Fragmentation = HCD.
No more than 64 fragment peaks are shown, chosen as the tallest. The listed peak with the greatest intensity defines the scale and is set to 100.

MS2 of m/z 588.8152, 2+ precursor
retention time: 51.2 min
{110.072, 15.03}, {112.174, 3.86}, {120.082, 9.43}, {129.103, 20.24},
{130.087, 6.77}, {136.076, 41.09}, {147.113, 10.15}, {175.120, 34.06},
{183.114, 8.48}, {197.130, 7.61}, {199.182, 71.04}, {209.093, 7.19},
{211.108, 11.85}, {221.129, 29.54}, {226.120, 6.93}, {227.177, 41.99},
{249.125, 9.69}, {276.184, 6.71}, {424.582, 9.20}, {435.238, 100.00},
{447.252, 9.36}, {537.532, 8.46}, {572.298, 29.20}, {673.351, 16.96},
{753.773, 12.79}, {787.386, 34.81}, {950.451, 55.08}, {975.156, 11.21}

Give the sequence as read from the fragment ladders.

The precursor has m/z 588.8152 and charge 2+, which gives a neutral mass of 1175.616 Da.

Here is the y series, read from the C-terminus and starting from water plus a proton (19.018):
y1 175.120: +156.102 = R
y3 435.238: +260.118 = possibly L/I + M(+15.99), or P + Y (order not shown)
y4 572.298: +137.060 = H
y5 673.351: +101.053 = T
y6 787.386: +114.035 = N
y7 950.451: +163.065 = Y
Subtracting the last y ion from MH+: 226.17 = a mass that would fit L/I + L/I

Together the steps give [gap 226.17]YNTH[gap 260.118]R, with each open stretch written as its mass.

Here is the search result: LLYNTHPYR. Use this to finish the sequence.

- LL: calculated 226.168, observed 226.17
- PY: calculated 260.116, observed 260.118
Peptide mass: 1175.609 Da (calculated).

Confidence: high, 99%
Peak labels:
y1 175.12
y3 435.24
y4 572.30
y5 673.35
y6 787.39
y7 950.45
b2 227.18
a2 199.18
imm H 110.07
imm Y 136.08